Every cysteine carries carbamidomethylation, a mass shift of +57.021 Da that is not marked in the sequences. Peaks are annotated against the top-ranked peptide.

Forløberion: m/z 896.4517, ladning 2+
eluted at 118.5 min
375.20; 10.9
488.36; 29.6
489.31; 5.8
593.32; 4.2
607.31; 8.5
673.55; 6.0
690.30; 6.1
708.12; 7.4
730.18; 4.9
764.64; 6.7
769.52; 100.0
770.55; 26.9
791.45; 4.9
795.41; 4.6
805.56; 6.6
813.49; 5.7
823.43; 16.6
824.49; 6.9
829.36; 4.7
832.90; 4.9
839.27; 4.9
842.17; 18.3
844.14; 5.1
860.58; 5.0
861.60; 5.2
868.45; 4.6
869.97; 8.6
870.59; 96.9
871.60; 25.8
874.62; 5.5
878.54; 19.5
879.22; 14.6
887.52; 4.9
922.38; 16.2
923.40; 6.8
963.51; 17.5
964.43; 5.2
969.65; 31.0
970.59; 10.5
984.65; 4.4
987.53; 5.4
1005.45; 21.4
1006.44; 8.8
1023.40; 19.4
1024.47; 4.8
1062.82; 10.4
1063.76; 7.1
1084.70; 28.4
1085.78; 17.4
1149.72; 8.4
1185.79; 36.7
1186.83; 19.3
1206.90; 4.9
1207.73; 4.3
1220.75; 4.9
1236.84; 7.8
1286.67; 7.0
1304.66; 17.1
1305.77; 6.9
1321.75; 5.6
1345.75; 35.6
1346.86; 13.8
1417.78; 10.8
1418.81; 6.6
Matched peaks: y7 = 769.52; y8 = 870.59; y11 = 1185.79; y12 = 1345.75; y9 = 969.65; y4 = 488.36; y10 = 1084.70; y7+i = 770.55; y8+i = 871.60; b9-H2O = 1005.45; b9 = 1023.40; y11+i = 1186.83; y10+i = 1085.78; b12 = 1304.66; b7 = 823.43; b8 = 922.38; y12+i = 1346.86; y3 = 375.20; b13 = 1417.78; y9+i = 970.59; b9-H2O+i = 1006.44; b5 = 607.31; b12-H2O = 1286.67; b7+i = 824.49; b12+i = 1305.77; b8+i = 923.40; b13+i = 1418.81; b6-H2O = 690.30; y12^2 = 673.55; y4+i = 489.31; p-H2O^2 = 887.52; y13^2 = 730.18; b9+i = 1024.47; a7 = 795.41; y11^2 = 593.32
Proposed peptide: MDSLCTDVTPAIILSR
Estimated probability: 0.99
Formula: C75H130N20O26S2
Mass error: -1.0 ppm
Matched intensity: 76%
Bonds covered: 9 of 15
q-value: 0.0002
Organism: Bacillus subtilis

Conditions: The sample is from Bacillus subtilis subsp. subtilis str. 168. Sample details: strain: 168 trp+; material: cells; extract: trypsin digest; method: LTQ Orbitrap Elite, CID. Proteins were digested with trypsin. Ion dissociation was performed by CID. The fragment scans are low resolution (about ±0.5 m/z).